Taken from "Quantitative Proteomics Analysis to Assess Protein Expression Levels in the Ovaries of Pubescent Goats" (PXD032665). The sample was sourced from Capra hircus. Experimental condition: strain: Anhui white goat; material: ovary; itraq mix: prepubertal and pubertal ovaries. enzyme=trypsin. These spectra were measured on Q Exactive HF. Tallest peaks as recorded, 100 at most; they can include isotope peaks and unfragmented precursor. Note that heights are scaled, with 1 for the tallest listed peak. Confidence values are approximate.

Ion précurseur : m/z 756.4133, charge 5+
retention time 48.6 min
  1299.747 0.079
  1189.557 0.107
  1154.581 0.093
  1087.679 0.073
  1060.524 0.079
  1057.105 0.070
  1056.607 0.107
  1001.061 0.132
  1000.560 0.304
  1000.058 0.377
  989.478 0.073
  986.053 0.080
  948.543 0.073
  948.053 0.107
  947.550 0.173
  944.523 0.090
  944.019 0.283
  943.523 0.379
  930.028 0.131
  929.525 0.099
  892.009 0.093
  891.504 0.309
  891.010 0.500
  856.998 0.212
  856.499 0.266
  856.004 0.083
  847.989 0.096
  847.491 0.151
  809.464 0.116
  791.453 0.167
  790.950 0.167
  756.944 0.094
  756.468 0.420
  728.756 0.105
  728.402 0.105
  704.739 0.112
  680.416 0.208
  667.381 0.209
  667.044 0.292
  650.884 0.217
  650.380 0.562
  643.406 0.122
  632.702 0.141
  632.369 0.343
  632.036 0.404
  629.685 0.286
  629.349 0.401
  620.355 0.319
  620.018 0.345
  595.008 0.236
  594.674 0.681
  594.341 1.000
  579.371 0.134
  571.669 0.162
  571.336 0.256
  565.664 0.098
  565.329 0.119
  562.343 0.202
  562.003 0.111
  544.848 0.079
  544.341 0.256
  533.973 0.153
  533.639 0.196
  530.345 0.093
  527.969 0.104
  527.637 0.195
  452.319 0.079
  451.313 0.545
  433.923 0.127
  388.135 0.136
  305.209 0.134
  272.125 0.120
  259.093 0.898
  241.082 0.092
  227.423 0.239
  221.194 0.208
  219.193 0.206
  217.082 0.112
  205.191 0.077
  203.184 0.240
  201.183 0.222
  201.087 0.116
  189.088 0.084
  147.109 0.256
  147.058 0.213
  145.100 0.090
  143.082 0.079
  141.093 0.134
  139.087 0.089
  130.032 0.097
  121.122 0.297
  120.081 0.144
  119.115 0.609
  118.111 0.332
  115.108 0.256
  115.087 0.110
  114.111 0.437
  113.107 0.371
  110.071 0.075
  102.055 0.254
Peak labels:
* 451.313 = y(1) +K(itraq8)
* 579.371 = y(2) +Q
* 680.416 = y(3) +T
* 809.464 = y(4) +E
* 1154.581 = y(7) +SEE
* 1087.679 = b(4)
* 544.341 = b(4)^2
* 1299.747 = b(6) +PD
* 650.380 = b(6)^2
* 433.923 = b(6)^3
* 533.639 = b(9)^3 +PTT
* 856.499 = b(10)^2 +L
* 571.336 = b(10)^3
* 943.523 = b(11)^2 +C(pam)
* 629.349 = b(11)^3
* 1000.058 = b(12)^2 +L
* 667.044 = b(12)^3
* 1056.607 = b(13)^2 +I
* 704.739 = b(13)^3
* 562.343 = y(2)-NH3
* 791.453 = y(4)-H2O
* 790.950 = b(9)-H2O^2
* 847.491 = b(10)-H2O^2
* 272.125 = int(AAE)
* 388.135 = int(EEE)
* 102.055 = imm. E
* 110.071 = imm. H
* 305.209 = whole tag
* 113.107 = reporter
* 114.111 = reporter
* 115.108 = reporter
* 118.111 = reporter
* 119.115 = reporter
* 121.122 = reporter
* 452.319 = y(1) 13C
* 533.973 = b(9)^3 13C
* 544.848 = b(4)^2 13C
* 571.669 = b(10)^3 13C
* 629.685 = b(11)^3 13C
* 650.884 = b(6)^2 13C
* 667.381 = b(12)^3 13C
* 847.989 = b(10)-H2O^2 13C
* 856.998 = b(10)^2 13C
* 944.019 = b(11)^2 13C
* 944.523 = b(11)^2 13C2
* 1000.560 = b(12)^2 13C
* 1001.061 = b(12)^2 13C2
* 1057.105 = b(13)^2 13C
Best candidate: (itraq8)-VNK(itraq8)HPDPTTLC(pam)LIAAEAGLSEEETQK(itraq8)
Match confidence: 90%
Mods: an iTRAQ 8-plex tag on the N-terminus, an iTRAQ 8-plex tag on K3, propionamide on C11 and an iTRAQ 8-plex tag on K26; Calculated mass: 3777.0387 Da; Intensity explained: 50%; Cleavages seen: 12 of 25; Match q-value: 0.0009; Source protein: Homeodomain-only protein (HOPX, A0A452DR05); Taxon: Capra hircus; Measured neutral mass: 3777.030 Da; Order taken from the database: V1-H4, P5-D6, P7-T9, A14-L19, S20-E22